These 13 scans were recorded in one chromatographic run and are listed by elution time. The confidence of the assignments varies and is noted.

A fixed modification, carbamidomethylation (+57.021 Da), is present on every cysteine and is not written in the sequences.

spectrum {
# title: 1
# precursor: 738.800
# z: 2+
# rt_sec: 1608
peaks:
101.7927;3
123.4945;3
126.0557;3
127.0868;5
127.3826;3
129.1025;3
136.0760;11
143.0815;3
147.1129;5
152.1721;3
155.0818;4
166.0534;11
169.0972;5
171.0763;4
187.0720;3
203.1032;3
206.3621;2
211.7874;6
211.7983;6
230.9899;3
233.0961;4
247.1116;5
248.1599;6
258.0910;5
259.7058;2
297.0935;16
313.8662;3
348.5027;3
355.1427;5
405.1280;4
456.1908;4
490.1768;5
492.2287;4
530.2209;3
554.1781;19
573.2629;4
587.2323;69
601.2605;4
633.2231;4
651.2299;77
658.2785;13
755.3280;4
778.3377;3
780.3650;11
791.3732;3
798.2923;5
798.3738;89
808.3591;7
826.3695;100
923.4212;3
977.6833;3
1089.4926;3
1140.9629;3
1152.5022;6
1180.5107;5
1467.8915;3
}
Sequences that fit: {"ERDEAGPAPPCMM[Oxidation]": "fairly confident"}
Modifications: oxidation on M13
Matched intensity: 77%
Organism: Homo sapiens
Peaks accounted for: 127.0868 (internal GP-CO); 155.0818 (internal GP); 166.0534 (y(1)); 169.0972 (internal PA); 233.0961 (y(2)-CH4SO); 258.0910 (internal PC); 297.0935 (y(2)); 355.1427 (internal PPC); 490.1768 (y(4)-CH4SO); 530.2209 (b(4)); 554.1781 (y(4)); 573.2629 (a(5)); 587.2323 (y(5)-CH4SO); 601.2605 (b(5)); 651.2299 (y(5)); 658.2785 (b(6)); 755.3280 (b(7)); 798.3738 (a(8)); 808.3591 (b(8)-H2O); 826.3695 (b(8)); 923.4212 (b(9)); 1180.5107 (b(11))

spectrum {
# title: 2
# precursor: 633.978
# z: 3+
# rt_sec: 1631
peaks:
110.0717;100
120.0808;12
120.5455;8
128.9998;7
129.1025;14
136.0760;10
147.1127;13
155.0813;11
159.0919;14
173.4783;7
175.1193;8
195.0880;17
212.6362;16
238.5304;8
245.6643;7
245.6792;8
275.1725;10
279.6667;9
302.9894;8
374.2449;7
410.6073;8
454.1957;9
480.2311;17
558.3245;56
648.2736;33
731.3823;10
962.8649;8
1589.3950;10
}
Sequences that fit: {"GHP[Oxidation]GP[Oxidation]P[Oxidation]GPP[Oxidation]GEQGLP[Oxidation]GLAGK": "doubtful"}
Peaks accounted for: 110.0717 (immonium H); 129.1025 (y(1)-H2O); 147.1127 (y(1)); 155.0813 (internal GP); 195.0880 (b(2)); 275.1725 (y(3)); 279.6667 (y(6) 2+); 454.1957 (internal P[Oxidation]GP[Oxidation]P[Oxidation]G); 558.3245 (y(6)); 648.2736 (b(7))

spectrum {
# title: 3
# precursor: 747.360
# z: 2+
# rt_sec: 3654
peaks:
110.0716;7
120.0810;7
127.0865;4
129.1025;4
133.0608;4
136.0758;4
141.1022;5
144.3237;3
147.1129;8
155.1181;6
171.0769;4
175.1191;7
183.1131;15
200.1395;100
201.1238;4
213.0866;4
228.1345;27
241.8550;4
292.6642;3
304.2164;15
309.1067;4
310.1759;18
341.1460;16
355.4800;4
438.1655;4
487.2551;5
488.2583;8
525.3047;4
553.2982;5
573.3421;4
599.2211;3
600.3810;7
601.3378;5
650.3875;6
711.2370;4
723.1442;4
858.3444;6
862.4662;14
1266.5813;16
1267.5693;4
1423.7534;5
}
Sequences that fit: {"NIDSSDPDQLVYK": "fairly confident"}
Modifications: none
Matched intensity: 58%
Organism: Homo sapiens
Peaks accounted for: 129.1025 (y(1)-H2O); 136.0758 (immonium Y); 147.1129 (y(1)); 200.1395 (a(2)); 213.0866 (internal DP); 228.1345 (b(2)); 310.1759 (y(2)); 341.1460 (internal PDQ); 553.2982 (internal PDQLV); 650.3875 (y(5)); 862.4662 (y(7)); 1266.5813 (y(11))

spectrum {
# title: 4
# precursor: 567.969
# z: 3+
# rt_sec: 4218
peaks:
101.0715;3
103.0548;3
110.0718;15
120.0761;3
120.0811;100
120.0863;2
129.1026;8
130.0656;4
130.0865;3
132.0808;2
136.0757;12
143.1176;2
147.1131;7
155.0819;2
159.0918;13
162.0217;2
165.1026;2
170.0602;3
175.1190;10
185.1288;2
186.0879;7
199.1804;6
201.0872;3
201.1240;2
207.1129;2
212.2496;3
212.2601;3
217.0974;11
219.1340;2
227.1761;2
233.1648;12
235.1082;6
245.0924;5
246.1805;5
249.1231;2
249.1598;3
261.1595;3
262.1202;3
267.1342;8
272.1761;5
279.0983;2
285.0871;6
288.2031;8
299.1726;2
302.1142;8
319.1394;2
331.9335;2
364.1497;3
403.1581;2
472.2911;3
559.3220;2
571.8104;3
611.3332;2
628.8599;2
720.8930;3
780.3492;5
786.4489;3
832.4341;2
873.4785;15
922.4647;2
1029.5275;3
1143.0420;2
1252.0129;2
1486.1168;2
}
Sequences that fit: {"FNGQLLFDRPMHVK": "fairly confident"}
Modifications: none
Matched intensity: 54%
Organism: Homo sapiens
Peaks accounted for: 101.0715 (immonium Q); 110.0718 (immonium H); 120.0811 (immonium F); 129.1026 (y(1)-H2O); 130.0865 (y(1)-NH3); 147.1131 (y(1)); 186.0879 (internal GQ); 199.1804 (internal LL-CO); 227.1761 (internal LL); 233.1648 (internal LF-CO); 245.0924 (b(2)-NH3); 246.1805 (y(2)); 261.1595 (internal LF); 262.1202 (b(2)); 299.1726 (internal GQL); 302.1142 (b(3)-NH3); 319.1394 (b(3)); 571.8104 (y(9) 2+); 611.3332 (y(5)); 720.8930 (y(12) 2+); 1029.5275 (y(8))

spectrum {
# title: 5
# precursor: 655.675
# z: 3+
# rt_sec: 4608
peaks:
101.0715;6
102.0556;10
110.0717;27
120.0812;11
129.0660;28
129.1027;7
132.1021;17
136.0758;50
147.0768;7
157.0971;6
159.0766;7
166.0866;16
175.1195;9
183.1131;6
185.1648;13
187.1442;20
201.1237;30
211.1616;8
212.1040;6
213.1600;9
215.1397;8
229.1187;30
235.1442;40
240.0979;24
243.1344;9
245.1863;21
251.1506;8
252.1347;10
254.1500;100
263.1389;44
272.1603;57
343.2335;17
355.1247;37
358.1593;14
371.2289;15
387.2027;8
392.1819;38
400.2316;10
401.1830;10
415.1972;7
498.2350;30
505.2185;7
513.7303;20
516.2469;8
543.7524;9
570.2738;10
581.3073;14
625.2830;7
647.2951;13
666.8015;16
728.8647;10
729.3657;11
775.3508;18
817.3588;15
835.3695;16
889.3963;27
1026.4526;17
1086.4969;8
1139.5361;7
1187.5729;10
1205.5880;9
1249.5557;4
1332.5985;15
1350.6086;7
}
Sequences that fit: {"ASIVPSTHHSTSPPGYTIL": "fairly confident"}
Modifications: none
Matched intensity: 34%
Organism: Homo sapiens
Peaks accounted for: 110.0717 (immonium H); 132.1021 (y(1)); 136.0758 (immonium Y); 159.0766 (b(2)); 245.1863 (y(2)); 252.1347 (internal PPG); 254.1500 (b(3)-H2O); 272.1603 (b(3)); 343.2335 (a(4)); 371.2289 (b(4)); 415.1972 (internal PPGY); 516.2469 (internal PPGYT); 728.8647 (b(15) 2+); 729.3657 (b(15) 2+ isotope); 1187.5729 (b(12)-H2O); 1205.5880 (b(12))

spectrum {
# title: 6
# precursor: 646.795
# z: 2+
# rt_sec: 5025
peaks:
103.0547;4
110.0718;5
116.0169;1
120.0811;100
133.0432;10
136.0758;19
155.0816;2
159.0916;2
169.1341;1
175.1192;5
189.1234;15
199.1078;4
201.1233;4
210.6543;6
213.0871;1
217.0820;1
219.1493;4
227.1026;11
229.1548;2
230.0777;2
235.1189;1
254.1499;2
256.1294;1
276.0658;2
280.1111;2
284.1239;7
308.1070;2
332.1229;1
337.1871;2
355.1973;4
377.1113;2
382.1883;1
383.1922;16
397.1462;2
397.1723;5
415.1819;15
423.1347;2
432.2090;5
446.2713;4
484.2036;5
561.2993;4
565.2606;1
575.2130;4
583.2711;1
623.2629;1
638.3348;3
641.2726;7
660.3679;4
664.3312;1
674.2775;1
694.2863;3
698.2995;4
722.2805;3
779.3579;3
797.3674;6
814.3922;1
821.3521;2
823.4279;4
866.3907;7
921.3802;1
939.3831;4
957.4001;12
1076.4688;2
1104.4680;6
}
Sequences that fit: {"VGPEPTTDCFVA": "leaning"}
Peaks accounted for: 120.0811 (immonium F); 133.0432 (immonium C(cam)); 155.0816 (internal GP); 189.1234 (y(2)); 199.1078 (internal PT); 217.0820 (internal TD); 227.1026 (internal PE); 254.1499 (b(3)); 276.0658 (internal DC); 280.1111 (internal CF-CO); 284.1239 (internal GPE); 308.1070 (internal CF); 355.1973 (a(4)); 377.1113 (internal TDC); 383.1922 (b(4)); 415.1819 (internal PTTD); 423.1347 (internal DCF); 575.2130 (internal PTTDC); 664.3312 (b(7)-H2O); 694.2863 (y(6)-H2O); 722.2805 (internal PTTDCF); 779.3579 (b(8)-H2O); 797.3674 (b(8)); 939.3831 (b(9)-H2O); 957.4001 (b(9)); 1076.4688 (a(10)); 1104.4680 (b(10))

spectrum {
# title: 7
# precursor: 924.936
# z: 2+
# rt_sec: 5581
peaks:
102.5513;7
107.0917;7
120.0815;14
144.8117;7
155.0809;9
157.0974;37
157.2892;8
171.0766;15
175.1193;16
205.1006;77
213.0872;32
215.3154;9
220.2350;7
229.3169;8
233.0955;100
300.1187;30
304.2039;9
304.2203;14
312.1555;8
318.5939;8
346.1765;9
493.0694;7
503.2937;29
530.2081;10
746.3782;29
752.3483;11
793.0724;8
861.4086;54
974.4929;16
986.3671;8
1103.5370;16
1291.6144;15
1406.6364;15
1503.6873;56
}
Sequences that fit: {"TMLPDSTEIDQDTINR": "confident"}
Modifications: none
Matched intensity: 73%
Organism: Homo sapiens
Peaks accounted for: 175.1193 (y(1)); 205.1006 (a(2)); 213.0872 (internal PD); 233.0955 (b(2)); 300.1187 (internal PDS); 346.1765 (b(3)); 503.2937 (y(4)); 530.2081 (internal PDSTE); 746.3782 (y(6)); 752.3483 (y(13) 2+); 861.4086 (y(7)); 974.4929 (y(8)); 1103.5370 (y(9)); 1291.6144 (y(11)); 1406.6364 (y(12)); 1503.6873 (y(13))

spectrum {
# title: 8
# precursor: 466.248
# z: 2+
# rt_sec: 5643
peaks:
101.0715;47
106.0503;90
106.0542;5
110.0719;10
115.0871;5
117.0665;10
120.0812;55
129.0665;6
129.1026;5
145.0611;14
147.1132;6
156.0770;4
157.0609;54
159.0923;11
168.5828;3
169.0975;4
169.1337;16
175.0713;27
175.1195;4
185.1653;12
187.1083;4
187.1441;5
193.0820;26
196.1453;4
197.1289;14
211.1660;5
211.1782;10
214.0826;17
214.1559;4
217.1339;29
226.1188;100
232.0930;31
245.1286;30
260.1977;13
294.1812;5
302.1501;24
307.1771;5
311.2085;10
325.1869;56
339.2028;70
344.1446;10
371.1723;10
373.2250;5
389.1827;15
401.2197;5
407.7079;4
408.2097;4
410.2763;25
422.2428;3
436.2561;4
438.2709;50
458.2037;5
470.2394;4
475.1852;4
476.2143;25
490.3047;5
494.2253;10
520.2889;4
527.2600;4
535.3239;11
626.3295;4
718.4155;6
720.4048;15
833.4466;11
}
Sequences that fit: {"VPQIPFGSS": "confident"}
Modifications: none
Matched intensity: 55%
Organism: Homo sapiens
Peaks accounted for: 101.0715 (immonium Q); 106.0503 (y(1)); 120.0812 (immonium F); 169.1337 (a(2)); 175.0713 (y(2)-H2O); 193.0820 (y(2)); 197.1289 (b(2)); 232.0930 (y(3)-H2O); 302.1501 (internal PFG); 307.1771 (b(3)-H2O); 325.1869 (b(3)); 339.2028 (internal PQI); 389.1827 (internal PFGS); 410.2763 (a(4)); 436.2561 (internal PQIP); 438.2709 (b(4)); 476.2143 (y(5)-H2O); 494.2253 (y(5)); 535.3239 (b(5))

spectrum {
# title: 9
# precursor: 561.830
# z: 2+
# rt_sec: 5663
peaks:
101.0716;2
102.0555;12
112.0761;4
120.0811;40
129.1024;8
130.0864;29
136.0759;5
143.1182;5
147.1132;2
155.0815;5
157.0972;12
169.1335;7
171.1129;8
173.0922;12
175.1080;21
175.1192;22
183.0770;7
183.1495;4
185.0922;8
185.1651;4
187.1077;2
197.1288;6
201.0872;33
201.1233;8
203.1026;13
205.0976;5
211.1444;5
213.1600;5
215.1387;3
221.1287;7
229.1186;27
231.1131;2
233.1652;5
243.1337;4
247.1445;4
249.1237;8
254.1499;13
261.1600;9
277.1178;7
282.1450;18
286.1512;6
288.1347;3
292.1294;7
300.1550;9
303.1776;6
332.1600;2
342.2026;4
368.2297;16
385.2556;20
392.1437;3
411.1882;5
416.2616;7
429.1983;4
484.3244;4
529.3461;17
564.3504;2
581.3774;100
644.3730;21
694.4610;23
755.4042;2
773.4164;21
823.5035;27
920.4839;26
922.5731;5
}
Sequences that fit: {"EAVELPVPIR": "confident"}
Modifications: none
Matched intensity: 54%
Organism: Homo sapiens
Peaks accounted for: 102.0555 (a(1)); 143.1182 (internal AV-CO); 169.1335 (internal PV-CO); 171.1129 (internal AV); 173.0922 (a(2)); 175.1192 (y(1)); 183.0770 (b(2)-H2O); 183.1495 (internal LP-CO); 197.1288 (internal PV); 201.0872 (b(2)); 201.1233 (internal VE-CO); 211.1444 (internal LP); 215.1387 (internal EL-CO); 229.1186 (internal VE); 243.1337 (internal EL); 282.1450 (b(3)-H2O); 300.1550 (b(3)); 342.2026 (internal VEL); 368.2297 (y(3)-NH3); 385.2556 (y(3)); 411.1882 (b(4)-H2O); 429.1983 (b(4)); 484.3244 (y(4)); 564.3504 (y(5)-NH3); 581.3774 (y(5)); 694.4610 (y(6)); 823.5035 (y(7)); 922.5731 (y(8))

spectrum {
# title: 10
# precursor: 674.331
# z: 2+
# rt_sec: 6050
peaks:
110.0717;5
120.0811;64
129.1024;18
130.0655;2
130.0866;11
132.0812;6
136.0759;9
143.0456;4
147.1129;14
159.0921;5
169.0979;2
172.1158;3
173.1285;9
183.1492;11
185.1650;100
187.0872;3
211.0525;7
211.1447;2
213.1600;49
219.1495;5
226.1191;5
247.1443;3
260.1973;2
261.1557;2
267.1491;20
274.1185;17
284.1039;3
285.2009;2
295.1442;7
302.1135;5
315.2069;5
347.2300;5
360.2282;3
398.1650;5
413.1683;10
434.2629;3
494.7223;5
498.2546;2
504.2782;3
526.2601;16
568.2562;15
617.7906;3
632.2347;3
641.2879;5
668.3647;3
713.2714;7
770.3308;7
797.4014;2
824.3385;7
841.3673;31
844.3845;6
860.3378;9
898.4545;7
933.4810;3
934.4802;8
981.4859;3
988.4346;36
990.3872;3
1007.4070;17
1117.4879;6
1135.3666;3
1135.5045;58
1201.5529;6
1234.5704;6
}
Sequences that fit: {"LVFFAEDVGSNK plus a sodium ion in place of a proton (+21.982 Da), site not determined": "fairly confident"}
Organism: Homo sapiens
Peaks accounted for: 120.0811 (immonium F); 129.1024 (y(1)-H2O); 130.0866 (y(1)-NH3); 147.1129 (y(1)); 185.1650 (a(2)); 213.1600 (b(2)); 219.1495 (internal VF-CO); 247.1443 (internal VF); 261.1557 (y(2)); 267.1491 (internal FF-CO); 295.1442 (internal FF); 360.2282 (b(3)); 494.7223 (y(9) 2+); 504.2782 (y(5)); 568.2562 (y(10) 2+); 617.7906 (y(11) 2+); 641.2879 (y(6)); 770.3308 (y(7)); 824.3385 (y(8)-NH3); 841.3673 (y(8)); 844.3845 (b(7)); 988.4346 (y(9)); 1117.4879 (y(10)-H2O); 1135.5045 (y(10)); 1201.5529 (b(11)); 1234.5704 (y(11))

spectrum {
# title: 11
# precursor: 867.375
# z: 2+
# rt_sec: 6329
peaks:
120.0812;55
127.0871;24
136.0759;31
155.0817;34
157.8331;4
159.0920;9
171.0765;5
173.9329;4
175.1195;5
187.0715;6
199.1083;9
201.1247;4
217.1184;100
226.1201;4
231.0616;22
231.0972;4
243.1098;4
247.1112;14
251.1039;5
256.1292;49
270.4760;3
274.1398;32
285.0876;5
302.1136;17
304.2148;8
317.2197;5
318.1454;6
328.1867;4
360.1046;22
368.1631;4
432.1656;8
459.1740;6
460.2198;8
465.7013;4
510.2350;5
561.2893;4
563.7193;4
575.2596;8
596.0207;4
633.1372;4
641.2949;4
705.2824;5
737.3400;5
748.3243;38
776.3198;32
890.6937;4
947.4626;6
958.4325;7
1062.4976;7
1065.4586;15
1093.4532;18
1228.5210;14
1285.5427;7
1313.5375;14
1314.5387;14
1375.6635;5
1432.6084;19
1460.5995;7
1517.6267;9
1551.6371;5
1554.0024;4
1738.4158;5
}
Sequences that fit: {"RCDLCAPGYYGFGPT": "confident"}
Modifications: only the fixed ones
Matched intensity: 70%
Organism: Homo sapiens
Peaks accounted for: 120.0812 (immonium F); 127.0871 (internal PG-CO); 136.0759 (immonium Y); 155.0817 (internal PG); 199.1083 (y(2)-H2O); 217.1184 (y(2)); 226.1201 (internal APG); 256.1292 (y(3)-H2O); 274.1398 (y(3)); 318.1454 (internal PGY); 368.1631 (internal YGF); 432.1656 (b(3)); 460.2198 (y(5)-H2O); 465.7013 (b(8) 2+); 641.2949 (y(6)); 705.2824 (b(5)); 748.3243 (a(6)); 776.3198 (b(6)); 958.4325 (y(9)); 1065.4586 (a(9)); 1093.4532 (b(9)); 1285.5427 (a(11)); 1313.5375 (b(11)); 1314.5387 (b(11) isotope); 1432.6084 (a(12)); 1460.5995 (b(12)); 1517.6267 (b(13))

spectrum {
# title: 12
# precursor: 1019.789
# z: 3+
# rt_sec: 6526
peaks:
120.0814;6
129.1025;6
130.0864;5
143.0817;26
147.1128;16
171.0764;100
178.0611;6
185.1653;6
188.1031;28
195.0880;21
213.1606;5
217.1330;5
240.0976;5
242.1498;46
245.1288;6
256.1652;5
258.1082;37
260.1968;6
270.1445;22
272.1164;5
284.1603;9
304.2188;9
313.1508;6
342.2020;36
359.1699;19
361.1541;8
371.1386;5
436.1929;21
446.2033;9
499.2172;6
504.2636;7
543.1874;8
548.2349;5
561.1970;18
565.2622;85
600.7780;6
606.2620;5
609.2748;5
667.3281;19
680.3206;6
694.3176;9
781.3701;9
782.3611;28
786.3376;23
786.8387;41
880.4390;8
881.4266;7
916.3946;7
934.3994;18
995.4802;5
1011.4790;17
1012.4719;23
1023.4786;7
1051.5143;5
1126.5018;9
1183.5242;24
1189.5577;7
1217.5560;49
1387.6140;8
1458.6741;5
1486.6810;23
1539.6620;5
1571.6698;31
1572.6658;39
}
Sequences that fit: {"GHP[Oxidation]GAP[Oxidation]GPSGSP[Oxidation]GLP[Oxidation]GVP[Oxidation]GSMGDMVNYDEIK": "leaning", "GHP[Oxidation]GAP[Oxidation]GPSGSP[Oxidation]GLP[Oxidation]GVPGSM[Oxidation]GDMVNYDEIK": "doubtful"}
Peaks accounted for (top candidate): 129.1025 (y(1)-H2O); 130.0864 (y(1)-NH3); 147.1128 (y(1)); 195.0880 (b(2)); 240.0976 (internal GSP[Oxidation]-H2O); 258.1082 (internal GSP[Oxidation]); 260.1968 (y(2)); 270.1445 (internal P[Oxidation]GV); 284.1603 (internal P[Oxidation]GL); 436.1929 (b(5)); 499.2172 (internal P[Oxidation]GPSGS); 504.2636 (y(4)); 561.1970 (internal P[Oxidation]GSMGD); 606.2620 (b(7)); 609.2748 (b(14) 2+); 667.3281 (y(5)); 694.3176 (b(16) 2+); 781.3701 (y(6)); 786.3376 (y(14) 2+); 786.8387 (y(14) 2+ isotope); 880.4390 (y(7)); 916.3946 (b(11)-H2O); 934.3994 (b(11)); 1011.4790 (y(8)); 1126.5018 (y(9)); 1183.5242 (y(10)); 1189.5577 (a(14)); 1217.5560 (b(14)); 1387.6140 (b(16)); 1486.6810 (b(17)); 1571.6698 (y(14)); 1572.6658 (y(14) isotope)

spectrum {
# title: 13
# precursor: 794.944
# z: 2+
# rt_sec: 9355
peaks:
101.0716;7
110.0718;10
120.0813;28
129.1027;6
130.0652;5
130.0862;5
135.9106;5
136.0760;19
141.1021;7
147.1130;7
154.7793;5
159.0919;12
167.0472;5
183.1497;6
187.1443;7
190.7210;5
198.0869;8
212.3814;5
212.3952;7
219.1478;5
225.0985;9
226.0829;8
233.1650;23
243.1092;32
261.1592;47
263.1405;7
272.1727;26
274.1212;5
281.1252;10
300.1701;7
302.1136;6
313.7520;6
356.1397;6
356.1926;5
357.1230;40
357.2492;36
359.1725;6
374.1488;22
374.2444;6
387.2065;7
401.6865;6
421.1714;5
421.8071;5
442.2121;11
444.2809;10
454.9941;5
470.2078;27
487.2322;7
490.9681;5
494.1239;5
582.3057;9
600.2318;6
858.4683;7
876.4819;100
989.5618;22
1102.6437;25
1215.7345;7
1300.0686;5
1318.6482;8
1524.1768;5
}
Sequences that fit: {"QNMLLIPTSFSPLK": "confident"}
Modifications: none
Matched intensity: 56%
Organism: Homo sapiens
Peaks accounted for: 101.0716 (a(1)); 120.0813 (immonium F); 129.1027 (y(1)-H2O); 130.0862 (y(1)-NH3); 147.1130 (y(1)); 225.0985 (b(2)-H2O); 226.0829 (b(2)-NH3); 243.1092 (b(2)); 356.1397 (b(3)-H2O); 357.1230 (b(3)-NH3); 357.2492 (y(3)); 359.1725 (internal NML); 374.1488 (b(3)); 444.2809 (y(4)); 470.2078 (b(4)-NH3); 487.2322 (b(4)); 582.3057 (b(5)-H2O); 858.4683 (y(8)-H2O); 876.4819 (y(8)); 989.5618 (y(9)); 1102.6437 (y(10)); 1215.7345 (y(11))

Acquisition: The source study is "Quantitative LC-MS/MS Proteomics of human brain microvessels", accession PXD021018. The analysed material came from Homo sapiens. Label-free quantitative proteomics of microvessels isolated from human brain samples to measure drug-metabolizing enzymes, transporters and other proteins for use in physiologically based pharmacokinetic models. The samples are individual donor brains. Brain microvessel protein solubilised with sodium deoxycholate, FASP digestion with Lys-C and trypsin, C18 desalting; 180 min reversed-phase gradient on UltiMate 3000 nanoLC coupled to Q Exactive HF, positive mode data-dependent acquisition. Sample conditions: material: brain microvessels; extract: tryptic peptides (FASP). Proteins were subjected to digestion with trypsin. Recorded with HCD fragmentation (instrument: Q Exactive HF).